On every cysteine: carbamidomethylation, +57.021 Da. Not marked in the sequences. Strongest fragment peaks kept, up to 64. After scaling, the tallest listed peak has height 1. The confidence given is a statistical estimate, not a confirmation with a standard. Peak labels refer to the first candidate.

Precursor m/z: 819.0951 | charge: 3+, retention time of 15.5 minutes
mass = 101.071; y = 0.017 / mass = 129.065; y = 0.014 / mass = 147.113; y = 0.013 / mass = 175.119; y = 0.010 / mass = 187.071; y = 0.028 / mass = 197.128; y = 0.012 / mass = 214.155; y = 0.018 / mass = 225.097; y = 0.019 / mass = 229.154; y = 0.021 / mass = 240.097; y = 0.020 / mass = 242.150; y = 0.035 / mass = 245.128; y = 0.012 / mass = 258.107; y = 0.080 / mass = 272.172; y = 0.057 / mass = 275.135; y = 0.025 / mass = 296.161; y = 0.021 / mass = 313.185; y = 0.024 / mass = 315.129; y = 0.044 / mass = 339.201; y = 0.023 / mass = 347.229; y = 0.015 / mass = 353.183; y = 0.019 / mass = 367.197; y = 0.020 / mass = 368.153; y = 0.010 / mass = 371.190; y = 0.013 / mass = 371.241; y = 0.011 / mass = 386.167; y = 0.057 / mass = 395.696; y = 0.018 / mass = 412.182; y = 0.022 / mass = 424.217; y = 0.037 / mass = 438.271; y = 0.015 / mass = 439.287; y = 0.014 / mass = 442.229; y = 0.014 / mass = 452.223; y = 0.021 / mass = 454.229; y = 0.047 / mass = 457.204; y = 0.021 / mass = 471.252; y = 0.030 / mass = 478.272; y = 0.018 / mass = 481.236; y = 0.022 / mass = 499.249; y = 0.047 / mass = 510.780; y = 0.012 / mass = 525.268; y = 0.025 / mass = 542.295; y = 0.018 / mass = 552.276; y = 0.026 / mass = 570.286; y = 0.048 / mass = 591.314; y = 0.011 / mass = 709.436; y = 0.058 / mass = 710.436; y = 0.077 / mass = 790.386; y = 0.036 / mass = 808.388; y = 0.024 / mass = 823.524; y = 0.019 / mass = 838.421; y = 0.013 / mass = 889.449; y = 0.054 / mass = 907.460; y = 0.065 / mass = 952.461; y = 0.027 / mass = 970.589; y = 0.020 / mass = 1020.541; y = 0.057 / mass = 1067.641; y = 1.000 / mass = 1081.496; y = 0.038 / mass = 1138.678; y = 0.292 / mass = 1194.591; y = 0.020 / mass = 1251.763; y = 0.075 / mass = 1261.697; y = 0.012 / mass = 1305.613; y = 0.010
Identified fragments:
y1 +K	147.113
y3 +SL	347.229
y4 +M	478.272
y7 +TMQ	838.421
y8 +N	952.461
y9 +E	1081.496
y10 +L	1194.591
b2 +SH	225.097
b4 +IN	452.223
b8	808.388
b9 +V	907.460
b9^2	454.229
b10 +L	1020.541
b10^2	510.780
b12 +LQ	1261.697
y11-17	1305.613
b8-18	790.386
b8-18^2	395.696
b9-18	889.449
immonium Q	101.071
Best hit: SHINPTGTVLLQLENTMQMSLK [confident, 99%]
PTMs: none; Chemical formula: C105H179N29O34S2; Theoretical neutral mass: 2454.2611 Da; Precursor error: +1.0 ppm; Matched intensity: 18%; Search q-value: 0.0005; Residues whose order the peaks leave open: S1-H2, I3-N4, P5-T8, L11-Q12, T16-Q18, S20-L21

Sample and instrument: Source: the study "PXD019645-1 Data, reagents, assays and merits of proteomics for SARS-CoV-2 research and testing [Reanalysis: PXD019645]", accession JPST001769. The protease here was trypsin. Which instrument? Orbitrap Fusion Lumos.